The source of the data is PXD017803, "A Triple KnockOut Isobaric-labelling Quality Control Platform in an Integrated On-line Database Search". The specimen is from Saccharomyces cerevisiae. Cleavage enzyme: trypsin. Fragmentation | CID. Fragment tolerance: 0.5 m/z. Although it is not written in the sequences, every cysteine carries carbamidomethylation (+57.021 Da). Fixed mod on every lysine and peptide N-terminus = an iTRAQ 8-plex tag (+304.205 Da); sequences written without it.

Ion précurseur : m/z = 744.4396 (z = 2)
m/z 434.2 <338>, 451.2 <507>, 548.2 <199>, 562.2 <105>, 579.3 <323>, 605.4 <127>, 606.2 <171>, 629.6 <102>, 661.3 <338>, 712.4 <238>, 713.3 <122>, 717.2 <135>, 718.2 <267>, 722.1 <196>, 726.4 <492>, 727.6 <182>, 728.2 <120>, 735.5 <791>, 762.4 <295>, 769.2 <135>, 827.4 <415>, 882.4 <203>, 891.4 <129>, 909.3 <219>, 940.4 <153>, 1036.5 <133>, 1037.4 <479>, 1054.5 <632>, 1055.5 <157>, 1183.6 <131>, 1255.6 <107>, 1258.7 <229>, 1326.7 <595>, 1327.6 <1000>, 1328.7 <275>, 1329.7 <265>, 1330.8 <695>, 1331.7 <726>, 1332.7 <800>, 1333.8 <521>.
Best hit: ENLTFQK
Confidence: high
Chemical formula: C53[13C]14H110N16[15N]2O19
Monoisotopic mass: 1486.8605 Da
Precursor mass error: +2.8 ppm
Intensity explained: 44%
Bonds covered: 6 of 6
Organism: Saccharomyces cerevisiae
Precursor neutral mass: 1486.865 Da
Residues the ladder does not order: none
Peak annotations: 451.2: y1 +K, 579.3: y2 +Q, 726.4: y3 +F, 827.4: y4 +T, 1054.5: y6 +NL, 434.2: b1 +E, 548.2: b2 +N, 661.3: b3 +L, 762.4: b4 +T, 909.3: b5 +F, 1037.4: b6 +Q, 562.2: y2-NH3, 1036.5: y6-H2O, 891.4: b5-H2O, 735.5: parent-H2O++, 727.6: y3 isotope, 1055.5: y6 isotope